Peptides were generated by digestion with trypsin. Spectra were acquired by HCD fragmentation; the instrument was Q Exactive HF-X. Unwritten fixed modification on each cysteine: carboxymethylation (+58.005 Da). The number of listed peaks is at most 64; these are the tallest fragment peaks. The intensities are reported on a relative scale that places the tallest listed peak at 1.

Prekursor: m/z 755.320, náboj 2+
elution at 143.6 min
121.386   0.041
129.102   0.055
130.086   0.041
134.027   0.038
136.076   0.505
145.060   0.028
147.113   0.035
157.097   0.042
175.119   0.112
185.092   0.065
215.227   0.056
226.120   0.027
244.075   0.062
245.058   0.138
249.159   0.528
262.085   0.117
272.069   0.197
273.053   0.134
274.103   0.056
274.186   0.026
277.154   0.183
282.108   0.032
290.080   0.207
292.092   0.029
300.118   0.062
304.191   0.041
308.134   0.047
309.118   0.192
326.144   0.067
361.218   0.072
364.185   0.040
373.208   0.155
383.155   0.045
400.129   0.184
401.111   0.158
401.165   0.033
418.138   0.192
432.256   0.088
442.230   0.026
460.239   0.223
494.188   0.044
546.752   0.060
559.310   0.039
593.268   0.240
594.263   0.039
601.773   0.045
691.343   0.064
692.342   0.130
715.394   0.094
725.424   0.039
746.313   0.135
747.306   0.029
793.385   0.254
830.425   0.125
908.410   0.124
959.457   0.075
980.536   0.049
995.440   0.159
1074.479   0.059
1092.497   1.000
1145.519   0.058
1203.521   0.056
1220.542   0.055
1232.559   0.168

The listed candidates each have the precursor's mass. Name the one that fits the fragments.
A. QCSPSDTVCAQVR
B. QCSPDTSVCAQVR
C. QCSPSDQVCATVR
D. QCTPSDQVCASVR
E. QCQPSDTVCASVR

Candidate E.

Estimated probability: 99%
Peak annotations: 1092.497: y10 | 793.385: y7 | 593.268: y5 | 290.080: b2 | 272.069: b2-H2O | 418.138: b3 | 400.129: b3-H2O | 995.440: y9 | 401.111: b3-NH3 | 746.313: precursor-H2O 2+ | 273.053: b2-NH3 | 692.342: y6 | 908.410: y8 | 262.085: a2 | 175.119: y1 | 432.256: y4 | 361.218: y3 | 185.092: internal PS | 300.118: internal PSD | 546.752: y10 2+ | 1074.479: y10-H2O | 1203.521: y11-NH3 | 1220.542: y11 | 601.773: y11-H2O 2+ | 157.097: internal PS-CO | 401.165: internal PSDT | 282.108: internal PSD-H2O | 226.120: internal QP | 274.186: y2